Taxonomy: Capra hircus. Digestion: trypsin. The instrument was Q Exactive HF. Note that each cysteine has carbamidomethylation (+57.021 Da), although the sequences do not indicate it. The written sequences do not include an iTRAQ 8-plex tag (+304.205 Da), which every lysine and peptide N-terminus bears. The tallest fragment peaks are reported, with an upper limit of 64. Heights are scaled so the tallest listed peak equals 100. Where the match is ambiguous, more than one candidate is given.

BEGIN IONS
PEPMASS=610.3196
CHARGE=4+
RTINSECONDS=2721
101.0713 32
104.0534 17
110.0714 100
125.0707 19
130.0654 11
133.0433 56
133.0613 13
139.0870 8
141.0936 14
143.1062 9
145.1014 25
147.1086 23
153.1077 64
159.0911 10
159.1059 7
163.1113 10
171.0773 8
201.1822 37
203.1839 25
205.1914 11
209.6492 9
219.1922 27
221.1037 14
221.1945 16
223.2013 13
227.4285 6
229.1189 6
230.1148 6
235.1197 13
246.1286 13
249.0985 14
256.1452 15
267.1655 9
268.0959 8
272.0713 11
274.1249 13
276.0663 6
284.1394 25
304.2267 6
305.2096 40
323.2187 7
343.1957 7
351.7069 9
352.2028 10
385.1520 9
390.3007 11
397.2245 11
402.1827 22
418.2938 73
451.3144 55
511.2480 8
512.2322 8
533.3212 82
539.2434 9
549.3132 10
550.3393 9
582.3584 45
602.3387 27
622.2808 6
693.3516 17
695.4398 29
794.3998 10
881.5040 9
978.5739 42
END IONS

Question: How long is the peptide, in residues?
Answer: Residues: 14.

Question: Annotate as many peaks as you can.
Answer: {"101.0713": "immonium Q", "104.0534": "immonium M", "110.0714": "immonium H", "133.0433": "immonium C(cam)", "159.0911": "immonium W", "305.2096": "cleaved tag", "390.3007": "a1", "397.2245": "internal-PWL", "418.2938": "b1", "451.3144": "y1", "533.3212": "b2", "582.3584": "y2", "693.3516": "b3", "695.4398": "y3", "794.3998": "b4", "978.5739": "y5"}

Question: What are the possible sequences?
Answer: LN[Deamidated]CTQCLQHPWLMK
How sure: confident, 99%

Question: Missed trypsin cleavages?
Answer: Missed sites: 0.

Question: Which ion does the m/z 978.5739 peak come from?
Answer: The ion y5 gives the peak at m/z 978.5739; it corresponds to the last 5 residues (PWLMK), charge 1+.

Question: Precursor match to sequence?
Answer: Error -1.5 ppm vs. calculated m/z 610.3205.